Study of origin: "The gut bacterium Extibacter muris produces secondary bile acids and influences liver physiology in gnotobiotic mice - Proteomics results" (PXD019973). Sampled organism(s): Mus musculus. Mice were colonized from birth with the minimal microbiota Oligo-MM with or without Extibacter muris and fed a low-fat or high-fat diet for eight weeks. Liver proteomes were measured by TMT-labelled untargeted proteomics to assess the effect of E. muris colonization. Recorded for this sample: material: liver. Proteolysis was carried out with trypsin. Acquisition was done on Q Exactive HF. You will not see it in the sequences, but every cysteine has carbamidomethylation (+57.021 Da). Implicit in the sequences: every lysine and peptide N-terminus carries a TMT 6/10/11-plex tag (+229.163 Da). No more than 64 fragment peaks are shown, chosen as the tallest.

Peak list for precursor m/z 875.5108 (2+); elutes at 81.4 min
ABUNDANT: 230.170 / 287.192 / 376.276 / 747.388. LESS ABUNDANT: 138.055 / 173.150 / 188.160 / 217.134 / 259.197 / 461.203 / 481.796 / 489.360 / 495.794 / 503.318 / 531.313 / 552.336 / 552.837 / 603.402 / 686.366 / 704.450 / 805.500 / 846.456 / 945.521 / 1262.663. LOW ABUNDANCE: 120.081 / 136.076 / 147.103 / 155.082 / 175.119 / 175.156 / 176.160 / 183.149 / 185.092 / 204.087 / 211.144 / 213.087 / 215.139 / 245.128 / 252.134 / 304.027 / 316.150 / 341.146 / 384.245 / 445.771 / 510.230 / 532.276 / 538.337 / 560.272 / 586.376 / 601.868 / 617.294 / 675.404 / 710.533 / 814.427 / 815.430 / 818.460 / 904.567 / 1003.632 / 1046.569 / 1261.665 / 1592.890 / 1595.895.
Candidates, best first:
  GPFTDVVTTNLK (0.99)
Mods: only the fixed ones; Chemical formula: C74[13C]8H134N16[15N]2O23; Error: -0.4 ppm; Share of listed intensity explained: 74%; Backbone bonds with an ion: 10 of 11; Order taken from the database: T4-D5
Assigned peaks:
376.276,y1
489.360,y2
603.402,y3
704.450,y4
805.500,y5
904.567,y6
1003.632,y7
287.192,b1
384.245,b2
531.313,b3
747.388,b5
846.456,b6
945.521,b7
1046.569,b8
1261.665,b10
586.376,y3-17
259.197,a1
503.318,a3
818.460,a6
217.134,int(PF-28)
245.128,int(PF)
316.150,int(TDV)
461.203,int(PFTD)
560.272,int(PFTDV)
120.081,Imm-F
230.170,tag ion